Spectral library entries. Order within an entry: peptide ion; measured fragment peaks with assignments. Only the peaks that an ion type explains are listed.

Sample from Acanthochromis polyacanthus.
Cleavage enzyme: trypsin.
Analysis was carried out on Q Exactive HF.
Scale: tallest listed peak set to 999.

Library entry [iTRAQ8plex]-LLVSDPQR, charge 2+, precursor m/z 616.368
pico 175.119 intens. 425 [y1]
pico 226.119 intens. 63 [PQ internal]
pico 305.210 intens. 124 [intact tag]
pico 383.202 intens. 112 [y3-NH3]
pico 390.298 intens. 42 [a1]
pico 400.230 intens. 999 [y3]
pico 418.295 intens. 276 [b1]
pico 531.379 intens. 111 [b2]
pico 630.446 intens. 48 [b3]
pico 701.360 intens. 40 [y6]
pico 814.441 intens. 100 [y7]
pico 832.505 intens. 138 [b5]
Certainty: 0.98